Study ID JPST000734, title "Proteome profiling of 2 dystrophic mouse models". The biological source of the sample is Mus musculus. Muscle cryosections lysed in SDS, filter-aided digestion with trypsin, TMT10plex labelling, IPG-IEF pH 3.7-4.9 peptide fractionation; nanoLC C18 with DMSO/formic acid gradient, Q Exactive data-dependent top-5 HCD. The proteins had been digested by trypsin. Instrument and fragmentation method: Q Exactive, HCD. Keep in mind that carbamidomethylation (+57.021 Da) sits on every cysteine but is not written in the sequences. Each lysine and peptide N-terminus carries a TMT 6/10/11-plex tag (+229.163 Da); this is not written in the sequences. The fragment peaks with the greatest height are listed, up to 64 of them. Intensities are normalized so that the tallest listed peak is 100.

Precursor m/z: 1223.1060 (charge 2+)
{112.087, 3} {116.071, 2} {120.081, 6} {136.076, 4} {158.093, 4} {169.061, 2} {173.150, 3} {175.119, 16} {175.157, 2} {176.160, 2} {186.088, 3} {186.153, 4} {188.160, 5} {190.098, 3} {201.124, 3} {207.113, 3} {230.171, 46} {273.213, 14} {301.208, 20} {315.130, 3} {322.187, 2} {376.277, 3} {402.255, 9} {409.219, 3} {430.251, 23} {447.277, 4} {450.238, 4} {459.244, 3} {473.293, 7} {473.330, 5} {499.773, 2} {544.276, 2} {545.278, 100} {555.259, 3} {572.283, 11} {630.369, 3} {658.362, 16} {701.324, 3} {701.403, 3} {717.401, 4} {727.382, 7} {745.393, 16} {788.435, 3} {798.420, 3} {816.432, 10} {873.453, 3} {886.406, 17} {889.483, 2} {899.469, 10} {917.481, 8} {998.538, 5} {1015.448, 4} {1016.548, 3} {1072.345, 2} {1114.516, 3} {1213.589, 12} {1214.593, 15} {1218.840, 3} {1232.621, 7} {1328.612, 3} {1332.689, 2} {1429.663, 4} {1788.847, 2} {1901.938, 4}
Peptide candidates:
1) AEDLSATVTDVVEGQEYSFR, 99%
Modified residues: only the fixed ones
Chemical formula: C103[13C]4H166N25[15N]O39
Precursor error: +2.6 ppm
Explained intensity: 85%
Backbone bonds with an ion: 18 of 19
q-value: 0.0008
Taxon: Mus musculus
Observed mass: 2444.197 Da
Assigned peaks: b3 (545.278) | tag ion (230.171) | b2 (430.251) | b1 (301.208) | y7 (886.406) | b4 (658.362) | b5 (745.393) | y1 (175.119) | prec-17^2+ (1214.593) | a1 (273.213) | y10 (1213.589) | y4 (572.283) | b6 (816.432) | b7-18 (899.469) | a2 (402.255) | b7 (917.481) | b10 (1232.621) | b5-18 (727.382) | Imm-F (120.081) | b8-18 (998.538) | y12 (1429.663) | a5 (717.401) | y1-17 (158.093) | y8 (1015.448) | Imm-Y (136.076) | int(EGQ) (315.130) | b8 (1016.548) | y3 (409.219) | b6-18 (798.420) | int(LS) (201.124) | y9 (1114.516) | Imm-R-17 (112.087) | y11 (1328.612) | y5 (701.324) | y4-17 (555.259) | a6 (788.435) | a4 (630.369) | int(GQ) (186.088) | a7 (889.483) | y2 (322.187)